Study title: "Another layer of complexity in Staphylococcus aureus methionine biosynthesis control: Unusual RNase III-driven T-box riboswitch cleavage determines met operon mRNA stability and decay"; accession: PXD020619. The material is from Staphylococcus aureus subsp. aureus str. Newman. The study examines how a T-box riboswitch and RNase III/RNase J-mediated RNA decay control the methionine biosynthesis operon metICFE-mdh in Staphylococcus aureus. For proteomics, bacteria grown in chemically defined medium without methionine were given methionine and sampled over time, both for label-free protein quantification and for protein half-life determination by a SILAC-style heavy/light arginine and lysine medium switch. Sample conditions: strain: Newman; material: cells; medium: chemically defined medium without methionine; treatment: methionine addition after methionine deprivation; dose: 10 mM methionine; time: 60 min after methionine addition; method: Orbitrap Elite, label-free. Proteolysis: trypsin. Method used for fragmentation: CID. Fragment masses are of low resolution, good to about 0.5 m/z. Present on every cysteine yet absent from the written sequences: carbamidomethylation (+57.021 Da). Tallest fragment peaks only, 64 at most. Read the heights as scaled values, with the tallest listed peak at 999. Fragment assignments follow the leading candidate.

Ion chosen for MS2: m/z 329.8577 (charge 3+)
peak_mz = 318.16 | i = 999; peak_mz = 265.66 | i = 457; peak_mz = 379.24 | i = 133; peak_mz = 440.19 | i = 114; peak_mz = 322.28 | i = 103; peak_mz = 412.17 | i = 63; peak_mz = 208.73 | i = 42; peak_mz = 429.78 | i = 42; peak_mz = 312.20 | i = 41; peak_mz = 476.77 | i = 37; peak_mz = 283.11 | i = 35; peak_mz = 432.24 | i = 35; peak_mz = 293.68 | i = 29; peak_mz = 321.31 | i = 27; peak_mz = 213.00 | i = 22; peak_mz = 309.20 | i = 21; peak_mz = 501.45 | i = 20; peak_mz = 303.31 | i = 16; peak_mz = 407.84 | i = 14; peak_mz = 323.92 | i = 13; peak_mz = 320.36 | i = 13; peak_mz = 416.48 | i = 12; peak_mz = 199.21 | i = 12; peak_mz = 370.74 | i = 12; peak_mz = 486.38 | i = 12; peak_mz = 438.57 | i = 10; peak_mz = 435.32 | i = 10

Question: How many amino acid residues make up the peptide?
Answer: Length: 8 residues.

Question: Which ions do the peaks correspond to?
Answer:
208.73 y3^2 +IKR
265.66 y4^2 +N
322.28 y5^2 +L
379.24 y6^2 +N
429.78 y7^2 +T
213.00 b2-18
440.19 b4-18

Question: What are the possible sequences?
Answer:
* ETNLNIKR, confident

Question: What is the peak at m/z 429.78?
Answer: The peak at m/z 429.78 is y7^2: the last 7 residues (TNLNIKR), charge 2+.